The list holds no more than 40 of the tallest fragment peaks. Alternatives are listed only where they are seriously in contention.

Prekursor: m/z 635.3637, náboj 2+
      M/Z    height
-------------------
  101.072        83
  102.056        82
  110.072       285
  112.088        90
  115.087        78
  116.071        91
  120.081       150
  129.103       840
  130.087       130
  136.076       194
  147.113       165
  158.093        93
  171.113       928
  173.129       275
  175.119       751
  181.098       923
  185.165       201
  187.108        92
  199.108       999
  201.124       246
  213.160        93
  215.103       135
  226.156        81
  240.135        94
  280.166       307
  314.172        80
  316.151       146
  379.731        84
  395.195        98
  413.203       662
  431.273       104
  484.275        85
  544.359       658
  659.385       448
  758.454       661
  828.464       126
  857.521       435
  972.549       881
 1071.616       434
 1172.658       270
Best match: PTVDVVDLQKR [0.99]
Chemical formula: C55H96N16O18
Theoretical neutral mass: 1268.7089 Da
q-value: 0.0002
Organism: Nitrospira moscoviensis
Residues whose order the peaks leave open: Q9-K10
Labelled peaks: {"y1+ +R": 175.119, "y3+ +QK": 431.273, "y4+ +L": 544.359, "y5+ +D": 659.385, "y6+ +V": 758.454, "y6++": 379.731, "y7+ +V": 857.521, "y8+ +D": 972.549, "y9+ +V": 1071.616, "y10+ +T": 1172.658, "b2+ +PT": 199.108, "b4+ +VD": 413.203, "y1-NH3+": 158.093, "b2-H2O+": 181.098, "b3-H2O+": 280.166, "b4-H2O+": 395.195, "a2+": 171.113, "internal-TV-CO": 173.129, "internal-VD-CO": 187.108, "internal-TV": 201.124, "internal-VD": 215.103, "internal-VDV": 314.172, "internal-TVD": 316.151, "imm(Q)": 101.072, "imm(R-NH3)": 112.088}

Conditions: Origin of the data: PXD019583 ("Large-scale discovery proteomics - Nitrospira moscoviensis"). Derived from Nitrospira moscoviensis. Experimental condition: strain: M-1; genome: NZ_CP011801.1; material: cells; medium: NOB mineral salts medium with nitrite; setting: membrane bioreactor, steady state; extract: membrane protein fraction (DDM solubilised). Cleavage enzyme: trypsin. The measurements were made on Q Exactive.